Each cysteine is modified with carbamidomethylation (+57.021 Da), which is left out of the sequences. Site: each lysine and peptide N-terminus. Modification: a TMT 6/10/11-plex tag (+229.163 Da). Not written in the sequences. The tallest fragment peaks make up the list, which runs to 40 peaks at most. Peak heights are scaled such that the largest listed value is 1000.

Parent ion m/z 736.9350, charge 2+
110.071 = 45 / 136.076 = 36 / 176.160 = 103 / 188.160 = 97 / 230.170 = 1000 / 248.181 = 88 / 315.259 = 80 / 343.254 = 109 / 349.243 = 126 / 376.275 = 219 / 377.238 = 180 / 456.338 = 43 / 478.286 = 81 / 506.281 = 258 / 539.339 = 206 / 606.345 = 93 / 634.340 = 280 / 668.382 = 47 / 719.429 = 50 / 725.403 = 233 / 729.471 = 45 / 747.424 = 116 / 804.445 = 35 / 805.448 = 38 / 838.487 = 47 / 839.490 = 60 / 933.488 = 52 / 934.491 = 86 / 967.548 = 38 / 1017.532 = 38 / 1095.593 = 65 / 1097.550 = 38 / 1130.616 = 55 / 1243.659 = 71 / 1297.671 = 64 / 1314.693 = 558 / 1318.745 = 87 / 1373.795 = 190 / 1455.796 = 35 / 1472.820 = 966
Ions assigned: 230.170 tag ion, 343.254 b1, 315.259 a1, 1130.616 y10, 729.471 b5, 456.338 b2, 1017.532 y9
Sequence: ILTATIENNRV - fair, 70%
Neutral mass: 1471.855 Da

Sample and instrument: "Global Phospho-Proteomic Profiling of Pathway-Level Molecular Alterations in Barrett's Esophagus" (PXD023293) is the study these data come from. Organism: Homo sapiens. Conditions of this sample: material: esophageal biopsy; multiplexed: Barrett's esophagus, paired adjacent normal and non-Barrett's control biopsies. Protease used: trypsin. Which instrument? Q Exactive HF-X. The peak lists were processed by MaxQuant, which moves fragments of known charge to their 1+ m/z.